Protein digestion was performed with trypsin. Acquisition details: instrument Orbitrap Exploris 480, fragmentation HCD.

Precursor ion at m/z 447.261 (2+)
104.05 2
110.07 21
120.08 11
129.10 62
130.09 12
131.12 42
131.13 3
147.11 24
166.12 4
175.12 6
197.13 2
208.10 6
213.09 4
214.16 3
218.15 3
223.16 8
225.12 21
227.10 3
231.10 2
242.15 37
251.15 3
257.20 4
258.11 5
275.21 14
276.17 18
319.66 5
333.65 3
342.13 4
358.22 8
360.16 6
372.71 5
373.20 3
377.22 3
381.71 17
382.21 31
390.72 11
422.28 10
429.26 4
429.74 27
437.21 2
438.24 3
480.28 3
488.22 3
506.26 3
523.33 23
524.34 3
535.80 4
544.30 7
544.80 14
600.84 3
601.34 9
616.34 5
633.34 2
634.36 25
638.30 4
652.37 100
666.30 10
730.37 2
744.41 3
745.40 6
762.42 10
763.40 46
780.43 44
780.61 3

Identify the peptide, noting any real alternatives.
LQETFKK [0.99]

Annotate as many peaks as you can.
147.11 (y1), 275.21 (y2), 422.28 (y3), 523.33 (y4), 652.37 (y5), 780.43 (y6), 390.72 (y6²⁺), 242.15 (b2), 129.10 (y1-H2O), 130.09 (y1-NH3), 257.20 (y2-H2O), 634.36 (y5-H2O), 762.42 (y6-H2O), 763.40 (y6-NH3), 381.71 (y6-H2O²⁺), 382.21 (y6-NH3²⁺), 225.12 (b2-NH3), 214.16 (a2), 213.09 (ET-H2O internal), 231.10 (ET internal), 258.11 (QE internal), 276.17 (FK internal), 377.22 (TFK internal), 506.26 (ETFK internal), 120.08 (F immonium)

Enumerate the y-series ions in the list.
y1, y2, y3, y4, y5 and y6.